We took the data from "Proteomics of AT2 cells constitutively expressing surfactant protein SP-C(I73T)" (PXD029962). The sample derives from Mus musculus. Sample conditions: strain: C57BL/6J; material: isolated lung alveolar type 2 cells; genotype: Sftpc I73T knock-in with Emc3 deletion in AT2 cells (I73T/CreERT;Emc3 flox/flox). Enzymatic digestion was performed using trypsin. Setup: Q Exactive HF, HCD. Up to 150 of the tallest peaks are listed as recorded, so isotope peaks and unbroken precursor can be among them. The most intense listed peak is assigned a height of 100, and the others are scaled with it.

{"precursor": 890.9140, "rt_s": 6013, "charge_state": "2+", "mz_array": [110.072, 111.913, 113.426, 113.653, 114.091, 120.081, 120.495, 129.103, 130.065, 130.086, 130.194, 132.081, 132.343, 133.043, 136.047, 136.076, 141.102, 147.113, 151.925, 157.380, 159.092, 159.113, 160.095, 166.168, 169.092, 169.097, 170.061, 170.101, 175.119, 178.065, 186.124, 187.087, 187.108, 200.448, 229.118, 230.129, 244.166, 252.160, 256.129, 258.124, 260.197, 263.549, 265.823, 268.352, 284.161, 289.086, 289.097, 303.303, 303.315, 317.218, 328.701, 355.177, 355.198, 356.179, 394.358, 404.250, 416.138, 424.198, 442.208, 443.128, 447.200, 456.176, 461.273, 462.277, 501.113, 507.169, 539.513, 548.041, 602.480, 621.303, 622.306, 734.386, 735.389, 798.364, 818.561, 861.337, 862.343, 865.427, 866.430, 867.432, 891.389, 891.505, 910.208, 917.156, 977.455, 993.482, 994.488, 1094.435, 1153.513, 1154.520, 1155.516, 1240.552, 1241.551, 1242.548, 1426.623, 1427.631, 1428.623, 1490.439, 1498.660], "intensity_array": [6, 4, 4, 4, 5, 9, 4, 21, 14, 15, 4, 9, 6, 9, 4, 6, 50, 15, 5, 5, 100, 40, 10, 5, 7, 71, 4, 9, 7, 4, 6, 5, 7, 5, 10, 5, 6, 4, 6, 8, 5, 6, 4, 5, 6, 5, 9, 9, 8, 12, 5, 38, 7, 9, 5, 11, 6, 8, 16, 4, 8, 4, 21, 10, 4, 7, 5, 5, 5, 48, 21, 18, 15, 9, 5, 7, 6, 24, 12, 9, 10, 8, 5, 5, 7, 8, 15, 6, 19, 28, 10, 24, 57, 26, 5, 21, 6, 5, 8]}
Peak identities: 147.113 y1, 260.197 y2, 317.218 y3, 404.250 y4, 461.273 y5, 621.303 y6, 734.386 y7, 865.427 y8, 993.482 y9, 1153.513 y10, 1240.552 y11, 1426.623 y12, 187.108 b2, 284.161 b3, 355.198 b4, 129.103 y1-H2O, 130.086 y1-NH3, 169.097 b2-H2O, 159.113 a2, 230.129 internal AW-CO, 258.124 internal AW, 289.097 internal C(+57.02)Q, 355.177 internal PAW, 442.208 internal PAWS, 507.169 internal SC(+57.02)QM, 133.043 immonium C(cam), 159.092 immonium W, 160.095 immonium W iso1, 170.101 b2-H2O iso1, 356.179 internal PAW iso1, 462.277 y5 iso1, 622.306 y6 iso1, 735.389 y7 iso1, 866.430 y8 iso1, 867.432 y8 iso2
Interpretation: SVPAWSC(+57.02)QMIC(+57.02)GSGLK (high)
Mods: carbamidomethylation on C7 and carbamidomethylation on C11
Mass error: +1.6 ppm
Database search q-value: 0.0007
Order not shown by the fragments: S1-V2